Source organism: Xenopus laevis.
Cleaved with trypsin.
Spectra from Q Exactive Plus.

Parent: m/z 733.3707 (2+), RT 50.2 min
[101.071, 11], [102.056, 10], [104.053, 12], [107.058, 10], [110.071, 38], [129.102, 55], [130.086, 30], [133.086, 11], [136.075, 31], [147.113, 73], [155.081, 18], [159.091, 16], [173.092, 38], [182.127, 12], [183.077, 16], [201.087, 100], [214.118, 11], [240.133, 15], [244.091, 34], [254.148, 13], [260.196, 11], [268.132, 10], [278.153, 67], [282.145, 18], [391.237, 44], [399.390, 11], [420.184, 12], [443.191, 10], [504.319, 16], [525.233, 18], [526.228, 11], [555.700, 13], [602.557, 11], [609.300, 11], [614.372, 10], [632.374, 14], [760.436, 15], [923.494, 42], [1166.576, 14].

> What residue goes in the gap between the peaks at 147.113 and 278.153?
Spacing 131.040 -> methionine (M), residue mass 131.040.

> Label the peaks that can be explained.
b2 = 201.087; y1 = 147.113; y2 = 278.153; y1-H2O = 129.102; y3 = 391.237; y7 = 923.494; a2 = 173.092; internal NE = 244.091; imm. Y = 136.075; y1-NH3 = 130.086; b3-H2O = 282.145; b5-H2O = 525.233; y4 = 504.319; b2-H2O = 183.077; y6 = 760.436; y5 = 632.374; y9 = 1166.576; imm. M = 104.053; internal YQQ = 420.184; imm. Q = 101.071; internal VN = 214.118; a1 = 102.056

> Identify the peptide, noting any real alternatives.
EAVNEYQQILMK (firm)

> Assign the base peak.
Identity of m/z 201.087: b2 - the first 2 residues (EA), charge 1+.

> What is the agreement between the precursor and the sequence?
By calculation the m/z is 733.3714, which means an error of -1.0 ppm.

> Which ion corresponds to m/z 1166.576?
m/z 1166.576 is labelled y9, which refers to the last 9 residues (NEYQQILMK), charge 1+.